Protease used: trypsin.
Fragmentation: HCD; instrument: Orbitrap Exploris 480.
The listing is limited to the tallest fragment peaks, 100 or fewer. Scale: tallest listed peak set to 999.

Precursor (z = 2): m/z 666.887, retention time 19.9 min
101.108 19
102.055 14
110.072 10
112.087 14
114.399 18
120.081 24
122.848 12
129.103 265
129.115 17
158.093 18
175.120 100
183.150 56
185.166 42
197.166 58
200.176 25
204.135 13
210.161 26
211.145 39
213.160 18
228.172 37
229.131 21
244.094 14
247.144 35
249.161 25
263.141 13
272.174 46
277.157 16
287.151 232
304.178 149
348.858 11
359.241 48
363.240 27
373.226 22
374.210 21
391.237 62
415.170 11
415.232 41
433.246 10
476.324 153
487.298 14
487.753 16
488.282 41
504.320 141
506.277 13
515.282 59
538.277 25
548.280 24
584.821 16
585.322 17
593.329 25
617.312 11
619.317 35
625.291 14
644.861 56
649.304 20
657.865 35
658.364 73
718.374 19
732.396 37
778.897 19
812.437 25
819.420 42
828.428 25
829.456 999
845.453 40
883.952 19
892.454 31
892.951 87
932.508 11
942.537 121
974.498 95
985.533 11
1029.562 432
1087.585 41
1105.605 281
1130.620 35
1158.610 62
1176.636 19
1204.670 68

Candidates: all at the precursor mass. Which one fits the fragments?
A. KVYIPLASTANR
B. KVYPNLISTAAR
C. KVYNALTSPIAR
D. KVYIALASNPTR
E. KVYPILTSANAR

Which one? A, KVYIPLASTANR. Ion types: b and y; matched: 13 for A, 7 for B, 7 for C, 10 for D and 10 for E.

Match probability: 99%
Marked peaks:
* 829.456 = y8
* 1105.605 = y10
* 476.324 = a4
* 504.320 = b4
* 942.537 = y9
* 175.120 = y1
* 1204.670 = y11
* 391.237 = b3
* 1087.585 = y10-18
* 415.232 = y8^2+
* 211.145 = b2-17
* 228.172 = b2
* 732.396 = y7
* 619.317 = y6
* 363.240 = a3
* 210.161 = b2-18
* 249.161 = internal YI-28
* 812.437 = y8-17
* 200.176 = a2
* 548.280 = y5
* 373.226 = b3-18
* 374.210 = b3-17
* 101.108 = a1
* 158.093 = y1-17
* 129.115 = Imm-R
* 277.157 = internal YI
* 112.087 = Imm-R-17
* 487.298 = b9^2+
* 263.141 = internal VY
Another precursor seems to contribute: FRPLTTEEIAR/2 at m/z 666.87, with b2 304.178, y3 359.241, y4 488.282, y6 718.374, y7 819.420, b7 845.453, y8 932.508, b8 974.498, y9 1029.562